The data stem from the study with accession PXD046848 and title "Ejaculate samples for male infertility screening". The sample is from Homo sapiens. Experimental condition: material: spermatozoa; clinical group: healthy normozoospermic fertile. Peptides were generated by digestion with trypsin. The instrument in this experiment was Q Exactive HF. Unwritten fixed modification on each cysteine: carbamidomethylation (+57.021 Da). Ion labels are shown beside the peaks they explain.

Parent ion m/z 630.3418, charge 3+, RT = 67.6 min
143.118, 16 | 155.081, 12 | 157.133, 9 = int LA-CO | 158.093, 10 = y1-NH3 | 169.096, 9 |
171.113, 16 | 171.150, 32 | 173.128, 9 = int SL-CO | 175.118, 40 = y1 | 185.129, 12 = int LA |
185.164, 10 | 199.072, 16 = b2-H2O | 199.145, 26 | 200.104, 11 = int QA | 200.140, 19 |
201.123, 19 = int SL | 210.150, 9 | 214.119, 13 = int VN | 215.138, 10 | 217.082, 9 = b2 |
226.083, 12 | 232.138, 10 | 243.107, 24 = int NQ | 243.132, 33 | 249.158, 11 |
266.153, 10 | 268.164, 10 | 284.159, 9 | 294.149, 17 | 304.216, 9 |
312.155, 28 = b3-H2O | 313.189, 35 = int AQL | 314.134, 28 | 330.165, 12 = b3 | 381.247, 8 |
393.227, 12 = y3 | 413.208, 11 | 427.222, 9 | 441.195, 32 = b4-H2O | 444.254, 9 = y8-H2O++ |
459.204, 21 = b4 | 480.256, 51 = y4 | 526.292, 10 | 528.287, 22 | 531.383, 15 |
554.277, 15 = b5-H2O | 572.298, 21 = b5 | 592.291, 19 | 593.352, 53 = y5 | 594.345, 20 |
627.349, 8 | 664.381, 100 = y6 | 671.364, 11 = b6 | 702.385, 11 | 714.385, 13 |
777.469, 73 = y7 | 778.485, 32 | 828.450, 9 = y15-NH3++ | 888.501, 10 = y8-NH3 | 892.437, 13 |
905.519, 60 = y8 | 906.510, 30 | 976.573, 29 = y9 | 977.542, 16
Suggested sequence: ESLEIVNQAQLALSFAR
How sure: secure
Modified residues: none; Formula: C83H137N23O27; Explained intensity: 58%; Bond coverage: 13 of 16; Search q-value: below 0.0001; Source protein: F-actin-capping protein subunit alpha-3 (CAPZA3, Q96KX2); Species: Homo sapiens; Precursor neutral mass: 1888.004 Da